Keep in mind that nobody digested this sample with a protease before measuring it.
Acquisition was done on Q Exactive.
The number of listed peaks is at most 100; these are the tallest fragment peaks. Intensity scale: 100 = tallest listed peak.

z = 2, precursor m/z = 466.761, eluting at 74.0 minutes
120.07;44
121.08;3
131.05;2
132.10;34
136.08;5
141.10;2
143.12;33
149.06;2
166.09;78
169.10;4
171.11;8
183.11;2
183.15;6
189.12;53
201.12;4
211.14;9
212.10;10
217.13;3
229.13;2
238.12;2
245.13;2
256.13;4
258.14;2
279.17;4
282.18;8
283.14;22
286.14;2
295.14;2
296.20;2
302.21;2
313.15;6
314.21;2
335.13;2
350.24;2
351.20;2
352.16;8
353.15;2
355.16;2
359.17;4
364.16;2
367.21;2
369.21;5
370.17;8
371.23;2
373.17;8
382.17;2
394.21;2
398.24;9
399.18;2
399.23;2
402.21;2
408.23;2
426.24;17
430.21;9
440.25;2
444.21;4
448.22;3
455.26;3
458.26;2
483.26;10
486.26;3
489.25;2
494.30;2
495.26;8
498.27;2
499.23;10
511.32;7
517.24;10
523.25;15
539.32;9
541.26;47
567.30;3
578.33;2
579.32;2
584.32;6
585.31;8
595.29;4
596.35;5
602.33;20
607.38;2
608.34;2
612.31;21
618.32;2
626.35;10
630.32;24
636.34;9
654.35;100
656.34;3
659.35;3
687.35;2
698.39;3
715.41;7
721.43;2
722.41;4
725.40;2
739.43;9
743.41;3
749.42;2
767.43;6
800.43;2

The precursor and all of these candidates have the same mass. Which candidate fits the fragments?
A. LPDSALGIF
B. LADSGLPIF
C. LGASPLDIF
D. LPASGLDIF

Answer: D (LPASGLDIF). Ion types: b and y; matched: 5 for A, 5 for B, 7 for C and 9 for D.

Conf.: 99%
Interpreted peaks: 166.09 y1, 279.17 y2, 211.14 b2, 282.18 b3, 369.21 b4, 426.24 b5, 539.32 b6, 654.35 b7, 767.43 b8, 351.20 b4-18, 408.23 b5-18, 636.34 b7-18, 749.42 b8-18, 183.15 a2, 398.24 a5, 511.32 a6, 626.35 a7, 739.43 a8, 238.12 internal-PAS-18, 256.13 internal-PAS, 258.14 internal-SGL, 286.14 internal-GLD, 313.15 internal-PASG, 373.17 internal-SGLD, 541.26 internal-PASGLD
Another precursor seems to contribute: FPNASLIGL/2 at m/z 466.27, with 132.10 y1, 189.12 y2, 245.13 b2, 302.21 y3, 359.17 b3, 430.21 b4, 517.24 b5, 630.32 b6, 743.41 b7, 800.43 b8